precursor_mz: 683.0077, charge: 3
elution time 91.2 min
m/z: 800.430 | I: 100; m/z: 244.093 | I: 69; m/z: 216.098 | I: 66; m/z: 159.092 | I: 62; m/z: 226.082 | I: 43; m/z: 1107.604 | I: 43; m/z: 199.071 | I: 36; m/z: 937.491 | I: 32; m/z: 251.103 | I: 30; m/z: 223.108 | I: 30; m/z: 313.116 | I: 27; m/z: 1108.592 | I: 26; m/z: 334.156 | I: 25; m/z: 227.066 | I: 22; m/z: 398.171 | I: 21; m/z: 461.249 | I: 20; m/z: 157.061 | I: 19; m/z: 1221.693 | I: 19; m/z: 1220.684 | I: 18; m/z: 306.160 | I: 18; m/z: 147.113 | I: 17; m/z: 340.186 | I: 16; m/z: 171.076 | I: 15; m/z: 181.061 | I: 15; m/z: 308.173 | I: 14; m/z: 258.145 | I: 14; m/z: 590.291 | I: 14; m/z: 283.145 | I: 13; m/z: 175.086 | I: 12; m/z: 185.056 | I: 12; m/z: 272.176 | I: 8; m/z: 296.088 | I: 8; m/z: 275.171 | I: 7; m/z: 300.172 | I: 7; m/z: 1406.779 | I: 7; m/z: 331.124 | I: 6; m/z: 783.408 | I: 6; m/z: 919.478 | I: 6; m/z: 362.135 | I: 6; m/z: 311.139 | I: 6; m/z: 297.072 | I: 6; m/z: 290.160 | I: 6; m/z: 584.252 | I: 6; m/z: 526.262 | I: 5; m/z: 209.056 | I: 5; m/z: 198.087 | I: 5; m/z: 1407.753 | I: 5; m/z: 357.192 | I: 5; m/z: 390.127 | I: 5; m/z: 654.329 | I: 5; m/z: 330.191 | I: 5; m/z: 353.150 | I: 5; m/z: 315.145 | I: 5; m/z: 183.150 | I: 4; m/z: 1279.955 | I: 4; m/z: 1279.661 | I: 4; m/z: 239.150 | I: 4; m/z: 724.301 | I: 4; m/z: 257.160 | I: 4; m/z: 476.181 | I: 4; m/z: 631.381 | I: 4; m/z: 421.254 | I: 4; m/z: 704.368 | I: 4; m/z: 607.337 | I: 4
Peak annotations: 147.11 -> y1 +K; 275.17 -> y2 +Q; 461.25 -> y3 +W; 590.29 -> y4 +E; 800.43 -> y6 +PL; 937.49 -> y7 +H; 1107.60 -> y9 +GL; 1220.68 -> y10 +L; 244.09 -> b2 +NE; 331.12 -> b3 +S; 257.16 -> y2-18; 258.15 -> y2-17; 783.41 -> y6-17; 919.48 -> y7-18; 226.08 -> b2-18; 227.07 -> b2-17; 313.12 -> b3-18; 476.18 -> b4-18; 216.10 -> a2; 223.11 -> int. SY-28; 251.10 -> int. SY; 272.18 -> int. WL-28; 283.15 -> int. YF-28; 300.17 -> int. WL; 306.16 -> int. FW-28; 308.17 -> int. GLH; 311.14 -> int. YF; 315.15 -> int. WQ; 334.16 -> int. FW; 340.19 -> int. PLE; 357.19 -> int. WLG; 398.17 -> int. SYF; 421.25 -> int. LGLH; 526.26 -> int. PLEW; 584.25 -> int. SYFW; 654.33 -> int. PLEWQ; 159.09 -> imm W; 1221.69 -> y10 13C
Leading candidate: NESYFWLGLHPLEWQK - 0.99
Error: +0.6 ppm
Protein: 5'-nucleotidase SurE (surE, O25584)
Location: 207-222
Precursor neutral mass: 2046.001 Da

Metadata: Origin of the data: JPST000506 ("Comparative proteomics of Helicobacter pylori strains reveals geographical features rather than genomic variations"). Cleaved with trypsin.